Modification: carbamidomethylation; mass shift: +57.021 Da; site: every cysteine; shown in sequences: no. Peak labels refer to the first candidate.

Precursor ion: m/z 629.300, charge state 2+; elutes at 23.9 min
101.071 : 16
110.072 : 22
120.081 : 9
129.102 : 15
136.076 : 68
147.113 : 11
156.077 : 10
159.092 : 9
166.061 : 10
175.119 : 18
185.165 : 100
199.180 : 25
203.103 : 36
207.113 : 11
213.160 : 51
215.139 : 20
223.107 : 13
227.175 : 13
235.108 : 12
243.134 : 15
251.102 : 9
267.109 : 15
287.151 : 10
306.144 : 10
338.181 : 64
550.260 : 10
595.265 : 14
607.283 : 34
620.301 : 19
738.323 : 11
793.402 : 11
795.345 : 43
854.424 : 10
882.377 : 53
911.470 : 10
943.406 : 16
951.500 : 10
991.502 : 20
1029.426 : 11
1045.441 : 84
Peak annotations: 136.076 is Y immonium, 175.119 is y1, 185.165 is a2, 213.160 is b2, 223.107 is internal YS-CO, 251.102 is internal YS, 338.181 is y2, 550.260 is y4, 607.283 is y5, 738.323 is y6, 795.345 is y7, 882.377 is y8, 1045.441 is y9
Best hit: LVYSGMGPDYR 99%
Modified residues: none; Calculated monoisotopic mass: 1256.5860 Da; Explained intensity: 59%; Taxon: Homo sapiens; Precursor neutral mass: 1256.585 Da

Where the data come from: Taxonomy: Homo sapiens. Sample conditions: run type: fraction series; strain: Hep3B; material: cells; health: hepatocellular carcinoma; method: Q Exactive, data-dependent LC-MS/MS; fraction: fraction 5. Spectra were acquired by HCD fragmentation.